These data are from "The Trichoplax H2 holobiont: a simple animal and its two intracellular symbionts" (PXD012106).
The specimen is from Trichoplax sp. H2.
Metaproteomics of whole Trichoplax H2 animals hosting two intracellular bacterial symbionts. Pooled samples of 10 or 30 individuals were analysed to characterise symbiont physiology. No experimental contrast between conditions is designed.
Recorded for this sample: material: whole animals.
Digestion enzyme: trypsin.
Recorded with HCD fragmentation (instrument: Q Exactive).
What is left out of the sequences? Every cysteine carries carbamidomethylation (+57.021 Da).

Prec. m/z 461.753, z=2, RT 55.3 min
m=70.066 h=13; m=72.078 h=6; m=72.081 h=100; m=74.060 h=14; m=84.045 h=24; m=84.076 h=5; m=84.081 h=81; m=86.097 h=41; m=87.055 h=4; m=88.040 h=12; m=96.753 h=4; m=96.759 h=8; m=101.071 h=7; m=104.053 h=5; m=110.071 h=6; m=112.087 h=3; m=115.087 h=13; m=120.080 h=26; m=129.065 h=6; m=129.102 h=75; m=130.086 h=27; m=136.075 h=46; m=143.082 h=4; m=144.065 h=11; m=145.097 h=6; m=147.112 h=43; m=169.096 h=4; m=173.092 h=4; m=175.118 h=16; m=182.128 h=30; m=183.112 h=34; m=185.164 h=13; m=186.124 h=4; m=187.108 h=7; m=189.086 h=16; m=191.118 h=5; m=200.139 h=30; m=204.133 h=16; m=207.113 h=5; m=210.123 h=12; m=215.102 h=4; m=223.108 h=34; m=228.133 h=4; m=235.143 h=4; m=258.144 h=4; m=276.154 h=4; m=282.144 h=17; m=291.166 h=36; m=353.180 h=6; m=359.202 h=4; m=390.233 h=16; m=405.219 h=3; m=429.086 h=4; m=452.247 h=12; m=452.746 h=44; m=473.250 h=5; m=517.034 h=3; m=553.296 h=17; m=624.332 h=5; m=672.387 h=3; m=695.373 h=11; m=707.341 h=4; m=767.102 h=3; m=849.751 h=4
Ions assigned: [(72.08, "imm(V)"), (84.05, "imm(Q-NH3)"), (84.08, "imm(K-NH3)"), (101.07, "a1+"), (115.09, "AA-CO internal"), (129.10, "y1-H2O+"), (130.09, "y1-NH3+"), (136.08, "imm(Y)"), (143.08, "AA internal"), (147.11, "y1+"), (186.12, "y2-H2O+"), (187.11, "y2-NH3+"), (200.14, "a2+"), (204.13, "y2+"), (210.12, "b2-H2O+"), (228.13, "b2+"), (282.14, "b3-NH3+"), (291.17, "y3+"), (353.18, "b4-NH3+"), (390.23, "y4+"), (452.75, "prec-H2O++"), (553.30, "y5+"), (624.33, "y6+"), (695.37, "y7+")]
Call: QVAAYVSGK
Probability correct: 99%
Molecular formula: C41H67N11O13
Monoisotopic mass: 921.4920 Da